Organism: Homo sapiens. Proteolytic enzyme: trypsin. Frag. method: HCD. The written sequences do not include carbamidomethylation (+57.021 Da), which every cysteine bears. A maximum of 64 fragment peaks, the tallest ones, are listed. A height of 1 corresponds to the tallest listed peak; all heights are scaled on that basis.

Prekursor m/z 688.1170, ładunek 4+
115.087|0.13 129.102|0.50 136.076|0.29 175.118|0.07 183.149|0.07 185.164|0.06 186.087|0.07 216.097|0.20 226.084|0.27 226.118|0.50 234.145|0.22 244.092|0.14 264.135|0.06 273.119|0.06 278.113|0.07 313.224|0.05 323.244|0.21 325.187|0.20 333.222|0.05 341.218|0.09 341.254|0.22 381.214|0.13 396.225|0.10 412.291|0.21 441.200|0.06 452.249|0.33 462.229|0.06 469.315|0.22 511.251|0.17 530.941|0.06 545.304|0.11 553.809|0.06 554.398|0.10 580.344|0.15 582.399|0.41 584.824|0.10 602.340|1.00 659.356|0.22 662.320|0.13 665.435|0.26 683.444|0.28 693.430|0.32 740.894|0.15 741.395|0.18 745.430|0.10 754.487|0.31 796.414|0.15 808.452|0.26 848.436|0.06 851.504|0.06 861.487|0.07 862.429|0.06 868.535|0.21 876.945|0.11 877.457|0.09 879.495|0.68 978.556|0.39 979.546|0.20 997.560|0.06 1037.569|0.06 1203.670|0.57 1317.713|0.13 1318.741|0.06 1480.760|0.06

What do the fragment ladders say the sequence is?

Precursor m/z 688.1170, charge 4+, neutral mass 2748.439 Da.

Series: y; read from: C-terminus; start: water plus a proton (19.018):
y2 234.145: +215.127 = a mass that would fit K + S
y3 381.214: +147.069 = F
y4 452.249: +71.035 = A
y5 580.344: +128.095 = K
y6 693.430: +113.086 = L/I
y7 808.452: +115.022 = D
y8 879.495: +71.043 = A
y9 978.556: +99.061 = V
y11 1203.670: +225.114 = a mass that would fit P + Q
y12 1317.713: +114.043 = N
y13 1480.760: +163.047 = Y
MH+ - last y ion: 1268.69 = a gap of unknown composition

The b ladder begins at 1.007 (a proton) and is read from the N-terminus:
b 341.254: +340.247 = a gap of unknown composition
b 412.291: +71.037 = A
b 469.315: +57.024 = G
b 582.399: +113.084 = L/I
b 683.444: +101.045 = T
b 754.487: +71.043 = A
b 868.535: +114.048 = N
b 997.560: +129.025 = E

The complement of y 1480.760 lies 272.13 from b 997.560: a gap of unknown composition

These steps get as far as (340.247 Da)AGLTANE(272.13 Da)YN(225.114 Da)VADLKAF(215.127 Da), leaving the gaps open. L is written for L/I.

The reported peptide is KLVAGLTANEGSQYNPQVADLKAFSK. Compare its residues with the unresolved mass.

KLV accounts for the 340.247 gap (calc. 340.247).
GSQ accounts for the 272.13 gap (calc. 272.112).
PQ accounts for the 225.114 gap (calc. 225.111).
SK accounts for the 215.127 gap (calc. 215.127).
The whole peptide comes to 2748.445 Da, against 2748.439 measured.

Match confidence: near certain
Assignments: 129.102 (y1-H2O), 136.076 (Y immonium), 186.087 (int(AN)), 216.097 (int(SQ)), 226.084 (int(NE-H2O)), 226.118 (int(PQ)), 234.145 (y2), 244.092 (int(NE)), 273.119 (int(GSQ)), 278.113 (int(YN)), 313.224 (int(LKA)), 323.244 (b3-H2O), 325.187 (int(PQV)), 333.222 (b7-H2O++), 341.218 (int(LVAG)), 341.254 (b3), 381.214 (y3), 396.225 (y7-NH3++), 412.291 (b4), 452.249 (y4), 469.315 (b5), 511.251 (int(PQVAD)), 545.304 (y10-NH3++), 553.809 (y10++), 554.398 (a6), 580.344 (y5), 582.399 (b6), 602.340 (y11++), 659.356 (y12++), 665.435 (b7-H2O), 683.444 (b7), 693.430 (y6), 740.894 (y13++), 741.395 (y13++ 13C), 754.487 (b8), 796.414 (y14-NH3++), 808.452 (y7), 848.436 (y15++), 851.504 (b9-NH3), 861.487 (y8-H2O), 868.535 (b9), 876.945 (y16++), 877.457 (b17-H2O++), 879.495 (y8), 978.556 (y9), 979.546 (b10-H2O), 997.560 (b10), 1037.569 (b11-NH3), 1203.670 (y11), 1317.713 (y12), 1480.760 (y13)